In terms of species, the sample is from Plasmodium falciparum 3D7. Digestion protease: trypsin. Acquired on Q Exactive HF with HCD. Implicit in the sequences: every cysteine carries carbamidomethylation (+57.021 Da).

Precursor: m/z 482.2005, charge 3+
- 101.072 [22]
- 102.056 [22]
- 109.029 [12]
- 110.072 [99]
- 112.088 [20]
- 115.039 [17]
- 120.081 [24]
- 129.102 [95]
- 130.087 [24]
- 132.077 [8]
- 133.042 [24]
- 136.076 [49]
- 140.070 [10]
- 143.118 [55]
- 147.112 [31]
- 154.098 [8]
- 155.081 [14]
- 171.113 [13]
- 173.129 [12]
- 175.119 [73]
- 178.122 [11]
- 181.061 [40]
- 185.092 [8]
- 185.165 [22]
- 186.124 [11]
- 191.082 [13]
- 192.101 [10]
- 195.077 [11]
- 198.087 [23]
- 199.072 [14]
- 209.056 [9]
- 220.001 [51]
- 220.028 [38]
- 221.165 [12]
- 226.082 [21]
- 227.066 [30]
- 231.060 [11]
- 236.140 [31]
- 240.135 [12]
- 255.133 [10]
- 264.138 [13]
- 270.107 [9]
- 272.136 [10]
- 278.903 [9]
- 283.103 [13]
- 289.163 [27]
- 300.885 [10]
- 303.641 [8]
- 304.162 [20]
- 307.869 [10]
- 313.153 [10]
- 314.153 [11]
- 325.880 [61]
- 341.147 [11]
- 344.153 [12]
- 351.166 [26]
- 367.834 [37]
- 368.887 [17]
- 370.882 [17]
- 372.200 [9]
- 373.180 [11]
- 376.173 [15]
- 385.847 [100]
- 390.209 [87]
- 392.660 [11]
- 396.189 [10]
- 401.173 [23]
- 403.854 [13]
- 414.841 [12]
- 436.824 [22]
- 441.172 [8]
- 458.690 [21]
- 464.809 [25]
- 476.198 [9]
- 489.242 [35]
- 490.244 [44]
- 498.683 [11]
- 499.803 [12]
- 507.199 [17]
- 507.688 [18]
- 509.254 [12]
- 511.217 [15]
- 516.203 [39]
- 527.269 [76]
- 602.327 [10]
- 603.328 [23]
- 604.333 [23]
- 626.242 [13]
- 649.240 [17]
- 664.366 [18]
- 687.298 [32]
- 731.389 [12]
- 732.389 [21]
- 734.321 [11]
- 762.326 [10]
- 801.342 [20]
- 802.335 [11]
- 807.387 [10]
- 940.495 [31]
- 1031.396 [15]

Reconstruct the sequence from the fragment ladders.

Charge 3+ and m/z 482.2005 put the neutral mass of the precursor at 1443.580 Da.

y-ion series, C-terminus onward, starting at 19.018 (water plus a proton):
y1 175.119: +156.101 = R
y2 289.163: +114.044 = N
y3 390.209: +101.046 = T
y4 527.269: +137.060 = H
y5 687.298: +160.029 = C(+57.02)
y6 801.342: +114.044 = N
y8 1031.396: +230.054 = a mass that would fit D + D
Remaining mass between the last y ion and MH+: 413.19 = a gap (residues unknown)

Putting the steps together: <gap 413.19><gap 230.054>NCHTNR. This is not a full sequence.

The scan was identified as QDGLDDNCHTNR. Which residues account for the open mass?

QDGL weighs 413.191, for the gap of 413.19.
DD weighs 230.054, for the gap of 230.054.
Peptide mass: 1443.580 Da (calculated).

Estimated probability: 99%
Ions assigned:
* 175.119 = y1 +R
* 289.163 = y2 +N
* 390.209 = y3 +T
* 527.269 = y4 +H
* 264.138 = y4^2
* 687.298 = y5 +C
* 344.153 = y5^2
* 801.342 = y6 +N
* 401.173 = y6^2
* 458.690 = y7^2 +D
* 1031.396 = y8 +D
* 516.203 = y8^2
* 272.136 = y2-NH3
* 372.200 = y3-H2O
* 373.180 = y3-NH3
* 509.254 = y4-H2O
* 255.133 = y4-H2O^2
* 392.660 = y6-NH3^2
* 507.199 = y8-H2O^2
* 507.688 = y8-NH3^2
* 226.082 = b2-H2O
* 227.066 = b2-NH3
* 283.103 = b3-H2O
* 396.189 = b4-H2O
* 511.217 = b5-H2O
* 626.242 = b6-H2O
* 101.072 = a1
* 476.198 = parent-H2O^3
* 110.072 = imm(H)
* 112.088 = imm(R-NH3)
* 133.042 = imm(C(cam))